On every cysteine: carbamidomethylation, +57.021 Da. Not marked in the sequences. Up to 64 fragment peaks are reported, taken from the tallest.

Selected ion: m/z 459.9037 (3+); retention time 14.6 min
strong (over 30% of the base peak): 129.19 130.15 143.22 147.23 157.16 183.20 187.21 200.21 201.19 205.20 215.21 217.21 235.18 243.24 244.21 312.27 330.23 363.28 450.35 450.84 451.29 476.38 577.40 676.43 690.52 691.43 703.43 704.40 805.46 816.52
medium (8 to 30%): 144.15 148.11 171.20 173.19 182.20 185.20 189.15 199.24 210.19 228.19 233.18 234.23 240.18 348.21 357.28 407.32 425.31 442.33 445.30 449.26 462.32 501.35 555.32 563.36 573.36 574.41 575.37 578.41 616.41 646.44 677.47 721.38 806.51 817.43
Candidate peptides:
- TMDTLISDEKPK	99%
Mods: none
From protein: Methionine synthase (Nmar_1267, A9A1I4)
Position in protein: 548-559
Order not fixed by the main ion series: T1-M2, E9-K10
Peak annotations: y1-18 129.19 | y1 147.23 | a2 205.20 | b2 233.18 | y2 244.21 | b3 348.21 | b4 449.26 | y4 501.35 | y10^2+ 573.36 | y5 616.41 | y6 703.43 | y6 iso1 704.40 | y7 816.52 | y7 iso1 817.43

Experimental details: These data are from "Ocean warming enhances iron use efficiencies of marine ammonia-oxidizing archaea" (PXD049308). The sample was prepared from Nitrosopumilus maritimus SCM1. Proteolysis: trypsin. Mass spectrometer used: Orbitrap Fusion. The fragment scans are low resolution (about ±0.5 m/z).